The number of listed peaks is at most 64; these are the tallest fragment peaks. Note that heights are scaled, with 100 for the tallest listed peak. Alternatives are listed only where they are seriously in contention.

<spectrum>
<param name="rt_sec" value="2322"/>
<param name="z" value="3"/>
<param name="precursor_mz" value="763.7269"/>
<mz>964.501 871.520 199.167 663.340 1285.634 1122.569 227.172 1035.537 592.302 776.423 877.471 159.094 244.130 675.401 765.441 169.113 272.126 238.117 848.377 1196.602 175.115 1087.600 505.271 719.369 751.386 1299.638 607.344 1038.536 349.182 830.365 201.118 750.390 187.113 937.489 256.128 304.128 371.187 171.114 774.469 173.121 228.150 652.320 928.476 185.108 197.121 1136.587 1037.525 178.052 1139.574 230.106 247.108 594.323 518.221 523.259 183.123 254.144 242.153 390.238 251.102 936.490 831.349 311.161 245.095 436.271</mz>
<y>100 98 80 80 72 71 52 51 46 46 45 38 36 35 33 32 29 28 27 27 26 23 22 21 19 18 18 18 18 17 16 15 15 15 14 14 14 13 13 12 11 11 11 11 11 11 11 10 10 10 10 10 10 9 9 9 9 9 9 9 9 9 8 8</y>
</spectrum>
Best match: D[Carbamidomethyl]VVM[Oxidation]TQTPASVSEPVGGTVTIK
Chance of being right: 20%
Also possible: [Carbamidomethyl]-DVVM[Oxidation]TQTPASVSEPVGGTVTIK, probability 20%; another sequence or form, probability 60%
Measured neutral mass: 2288.159 Da
Interpreted peaks under the best match:
  238.117 int(PAS-H2O)
  244.130 a2
  256.128 int(PAS)
  272.126 b2
  371.187 b3
  436.271 y9²⁺
  518.221 b4
  675.401 y7
  774.469 y8
  830.365 b7-H2O
  831.349 b7-NH3
  848.377 b7
  871.520 y9
  877.471 y18-H2O²⁺
  1087.600 y11

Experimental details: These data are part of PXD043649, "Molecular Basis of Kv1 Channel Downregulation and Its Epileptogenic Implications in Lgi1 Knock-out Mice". Species of origin: Mus musculus. Recorded for this sample: extract: anti-Kv1.2 immunoprecipitate (CHAPS-solubilised). The digesting enzyme was trypsin. Note that the instrument was Q Exactive.